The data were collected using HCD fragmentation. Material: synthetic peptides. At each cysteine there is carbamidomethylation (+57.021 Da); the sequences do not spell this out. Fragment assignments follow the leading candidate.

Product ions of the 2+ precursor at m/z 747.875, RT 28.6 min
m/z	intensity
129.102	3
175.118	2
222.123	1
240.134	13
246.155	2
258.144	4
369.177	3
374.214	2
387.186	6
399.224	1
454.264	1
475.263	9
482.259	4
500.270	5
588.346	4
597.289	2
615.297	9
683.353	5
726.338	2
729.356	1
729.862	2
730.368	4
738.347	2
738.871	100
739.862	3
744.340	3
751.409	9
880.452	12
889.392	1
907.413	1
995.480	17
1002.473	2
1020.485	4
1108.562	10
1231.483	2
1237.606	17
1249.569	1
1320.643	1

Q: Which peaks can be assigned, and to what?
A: y1 +R = 175.118 | y2 +A = 246.155 | y3 +Q = 374.214 | y4 +T = 475.263 | y5 +I = 588.346 | y6 +Y = 751.409 | y7 +E = 880.452 | y8 +D = 995.480 | y9 +I = 1108.562 | y10 +E = 1237.606 | y11(2+) +K = 683.353 | b2 +EK = 258.144 | b3 +E = 387.186 | b4 +I = 500.270 | b5 +D = 615.297 | b6 +E = 744.340 | b8 +YI = 1020.485 | b2-H2O = 240.134 | b3-H2O = 369.177 | b4-H2O = 482.259 | b5-H2O = 597.289 | b7-H2O = 889.392 | b8-H2O = 1002.473 | prec-H2O(2+) = 738.871

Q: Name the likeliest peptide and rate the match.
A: EKEIDEYITQAR
Match probability: 99%

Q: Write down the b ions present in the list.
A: b2, b3, b4, b5, b6 and b8.

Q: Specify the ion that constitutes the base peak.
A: m/z 738.871: prec-H2O(2+), the whole peptide after loss of water.

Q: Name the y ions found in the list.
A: y1, y2, y3, y4, y5, y6, y7, y8, y9, y10 and y11.